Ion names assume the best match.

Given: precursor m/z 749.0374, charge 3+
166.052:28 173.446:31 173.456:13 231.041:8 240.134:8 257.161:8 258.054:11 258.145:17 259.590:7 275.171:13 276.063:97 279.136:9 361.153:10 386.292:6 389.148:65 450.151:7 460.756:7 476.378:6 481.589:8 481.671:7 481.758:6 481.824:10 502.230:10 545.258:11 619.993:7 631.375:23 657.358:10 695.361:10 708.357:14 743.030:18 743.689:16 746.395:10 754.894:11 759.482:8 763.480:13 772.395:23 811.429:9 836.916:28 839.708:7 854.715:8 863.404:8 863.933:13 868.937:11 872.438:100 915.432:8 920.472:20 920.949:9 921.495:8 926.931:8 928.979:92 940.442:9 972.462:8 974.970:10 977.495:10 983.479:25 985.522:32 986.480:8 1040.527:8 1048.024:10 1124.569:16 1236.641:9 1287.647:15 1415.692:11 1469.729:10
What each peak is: 275.171 y2 +QK | 631.375 y6 | 759.482 y7 +K | 920.472 y8 +C[Carboxymethyl] | 1124.569 y10 +GF | 1287.647 y11 +Y | 1415.692 y12 +Q | 708.357 y12²⁺ | 772.395 y13²⁺ +K | 836.916 y14²⁺ +E | 872.438 y15²⁺ +A | 928.979 y16²⁺ +L | 985.522 y17²⁺ +L | 695.361 y18³⁺ +N | 276.063 b2 +C[Carboxymethyl]N | 389.148 b3 +L | 502.230 b4 +L | 257.161 y2-H2O | 258.145 y2-NH3 | 863.933 y15-NH3²⁺ | 258.054 b2-H2O | 940.442 b8-H2O | 361.153 a3 | 743.030 prec-H2O³⁺
Peptide: C[Carboxymethyl]NLLAEKQYGFC[Carboxymethyl]KGSVIQK (prob. 99%)
PTMs: carboxymethylation on C1 and carboxymethylation on C12; Elemental formula: C98H157N25O31S2; Calculated monoisotopic mass: 2244.0919 Da; Matched intensity: 61%; Cleavages seen: 13 of 18; Protein match: Alpha-2-HS-glycoprotein (AHSG, P12763); Order not fixed by the main ion series: G10-F11, G14-I17, Q18-K19

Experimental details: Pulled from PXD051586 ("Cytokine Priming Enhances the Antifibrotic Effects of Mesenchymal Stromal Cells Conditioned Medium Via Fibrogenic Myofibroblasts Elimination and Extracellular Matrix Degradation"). Taxon: Homo sapiens. Recorded for this sample: strain: adipose-derived mesenchymal stromal cells; material: conditioned medium; treatment: none (resting); extract: proteins retained on 3 kDa filter. Cleaved with trypsin. Mass spectrometer: Orbitrap Fusion.